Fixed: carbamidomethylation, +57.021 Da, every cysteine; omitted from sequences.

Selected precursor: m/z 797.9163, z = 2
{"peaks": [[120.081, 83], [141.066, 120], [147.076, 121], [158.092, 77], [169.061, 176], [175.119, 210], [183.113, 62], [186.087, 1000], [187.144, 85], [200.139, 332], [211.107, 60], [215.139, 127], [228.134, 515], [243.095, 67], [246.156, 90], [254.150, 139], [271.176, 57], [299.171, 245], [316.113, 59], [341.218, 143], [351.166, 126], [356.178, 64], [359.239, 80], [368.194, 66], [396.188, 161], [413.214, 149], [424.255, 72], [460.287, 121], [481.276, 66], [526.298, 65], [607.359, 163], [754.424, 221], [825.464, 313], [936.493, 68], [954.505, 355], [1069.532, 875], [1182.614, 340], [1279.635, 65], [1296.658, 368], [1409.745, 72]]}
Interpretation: ANLNIDEAFFTLAR (very high)
Elemental formula: C72H111N19O22
Mass error: +1.8 ppm
Intensity explained: 87%
Backbone bonds with an ion: 12 of 13
Organism: Caenorhabditis elegans
Measured neutral mass: 1593.818 Da
Residues whose order the peaks leave open: A1-N2
Annotation: 186.087 is b2 | 1069.532 is y9 | 228.134 is NL internal | 1296.658 is y11 | 954.505 is y8 | 1182.614 is y10 | 200.139 is NL-28 internal | 825.464 is y7 | 299.171 is b3 | 754.424 is y6 | 175.119 is y1 | 169.061 is b2-17 | 607.359 is y5 | 396.188 is b4-17 | 413.214 is b4 | 341.218 is LNI internal | 215.139 is TL internal | 460.287 is y4 | 246.156 is y2 | 187.144 is TL-28 internal | 120.081 is imm F | 359.239 is y3 | 158.092 is a2 | 1409.745 is y12 | 936.493 is y8-18 | 1279.635 is y11-17 | 526.298 is b5 | 316.113 is DEA internal | 271.176 is a3

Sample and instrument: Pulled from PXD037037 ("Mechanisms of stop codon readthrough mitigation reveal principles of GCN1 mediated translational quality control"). Species in the dataset: Caenorhabditis elegans and Homo sapiens. The protease here was trypsin. The instrument in this experiment was Q Exactive HF; ions were fragmented by HCD.